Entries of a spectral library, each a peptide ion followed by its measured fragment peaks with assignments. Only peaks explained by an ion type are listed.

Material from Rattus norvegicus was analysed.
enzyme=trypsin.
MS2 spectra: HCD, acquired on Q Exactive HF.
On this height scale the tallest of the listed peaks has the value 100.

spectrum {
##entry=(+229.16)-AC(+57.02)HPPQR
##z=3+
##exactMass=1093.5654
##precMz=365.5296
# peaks
110.072 [100] = H immonium; 112.087 [9] = R-17 immonium; 158.093 [6] = y1-17; 175.119 [38] = y1
200.618 [7] = y3^2; 226.119 [6] = PQ internal; 230.171 [18] = tag ion; 235.119 [7] = HP internal
249.146 [49] = y4^2; 273.213 [5] = a1; 299.654 [6] = b3^2; 301.208 [24] = b1
303.179 [7] = y2; 332.172 [6] = HPP internal; 382.223 [4] = y3-18; 400.231 [84] = y3
433.244 [19] = a2; 461.239 [68] = b2; 480.260 [9] = y4-17; 497.284 [71] = y4
570.304 [28] = a3; 598.296 [24] = b3
}
Conf.: 0.99

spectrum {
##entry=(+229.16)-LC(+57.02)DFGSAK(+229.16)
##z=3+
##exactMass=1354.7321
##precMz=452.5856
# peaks
120.081 [100] = F immonium; 133.043 [3] = C(cam) immonium; 145.061 [3] = GS internal; 159.077 [3] = SA internal
230.171 [52] = tag ion; 287.182 [6] = y4-18^2; 315.261 [5] = a1; 343.255 [19] = b1
376.276 [85] = y1; 447.314 [31] = y2; 503.285 [15] = b2; 534.347 [15] = y3
573.357 [16] = y4-18; 591.370 [20] = y4; 618.313 [73] = b3; 765.385 [5] = b4
822.405 [9] = b5
}
Conf.: 0.99

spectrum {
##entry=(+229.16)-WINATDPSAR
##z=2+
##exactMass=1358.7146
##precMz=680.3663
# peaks
112.087 [2] = R-17 immonium; 158.093 [4] = y1-17; 175.119 [14] = y1; 230.171 [30] = tag ion
388.256 [3] = a1; 412.231 [2] = y4-18; 413.214 [6] = y4-17; 416.250 [11] = b1
430.242 [100] = y4; 529.335 [7] = b2; 643.377 [4] = b3; 671.848 [2] = prec-17^2
714.413 [2] = b4; 815.458 [3] = b5; 831.398 [3] = y8; 913.470 [3] = b6-17
930.490 [50] = b6; 944.484 [3] = y9
}
Conf.: 0.99

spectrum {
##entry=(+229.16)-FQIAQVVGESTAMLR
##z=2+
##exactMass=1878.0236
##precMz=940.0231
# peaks
120.081 [16] = F immonium; 175.119 [92] = y1; 230.171 [95] = tag ion; 288.203 [100] = y2
349.245 [19] = a1; 377.238 [63] = b1; 477.307 [14] = a2; 505.298 [92] = b2
590.389 [21] = a3; 618.384 [59] = b3; 678.362 [33] = y6; 689.420 [44] = b4
817.478 [52] = b5; 864.426 [41] = y8; 916.550 [53] = b6; 931.014 [16] = prec-18^2
931.515 [51] = prec-17^2; 963.490 [43] = y9; 1015.620 [31] = b7; 1062.560 [25] = y10
1190.627 [28] = y11; 1201.674 [15] = b9; 1261.662 [63] = y12; 1374.742 [33] = y13
1502.805 [28] = y14
}
Conf.: 0.99